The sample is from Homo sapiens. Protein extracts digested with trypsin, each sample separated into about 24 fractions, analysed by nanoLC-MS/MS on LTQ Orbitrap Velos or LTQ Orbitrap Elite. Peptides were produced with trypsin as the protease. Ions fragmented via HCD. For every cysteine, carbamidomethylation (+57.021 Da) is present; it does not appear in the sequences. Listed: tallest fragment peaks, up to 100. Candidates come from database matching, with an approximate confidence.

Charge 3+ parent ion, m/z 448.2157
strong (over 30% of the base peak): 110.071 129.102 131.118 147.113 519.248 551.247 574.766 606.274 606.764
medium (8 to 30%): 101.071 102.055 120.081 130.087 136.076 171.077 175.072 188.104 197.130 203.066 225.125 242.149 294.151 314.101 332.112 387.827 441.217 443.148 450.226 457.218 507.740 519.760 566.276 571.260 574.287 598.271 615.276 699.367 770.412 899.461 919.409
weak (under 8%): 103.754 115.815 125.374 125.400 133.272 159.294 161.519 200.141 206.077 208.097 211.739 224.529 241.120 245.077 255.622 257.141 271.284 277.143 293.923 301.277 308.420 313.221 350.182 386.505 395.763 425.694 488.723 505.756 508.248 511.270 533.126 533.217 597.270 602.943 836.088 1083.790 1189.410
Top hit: LQSDEAKNYM[Oxidation]K
Estimated confidence: very strong
Also possible: -
Molecular formula: C56H91N15O21S | Error: +1.3 ppm | Explained intensity: 51% | Bonds covered: 9 of 10 | Protein: Mitogen-activated protein kinase 12 (MAPK12, P53778) | Location: 253-263 | Protein's organism: Homo sapiens
Peak annotations: Q immonium = 101.071; E immonium = 102.055; y1-H2O+ = 129.102; y1-NH3+ = 130.087; Y immonium = 136.076; y1+ = 147.113; b2-NH3+ = 225.125; b2+ = 242.149; y2+ = 294.151; internal SDE-H2O = 314.101; internal SDE = 332.112; y5++ = 350.182; y7-H2O++ = 441.217; y7++ = 450.226; y3+ = 457.218; y8++ = 507.740; y9++ = 551.247; y4+ = 571.260; y10-H2O++ = 606.274; y10-NH3++ = 606.764; y10++ = 615.276; y5+ = 699.367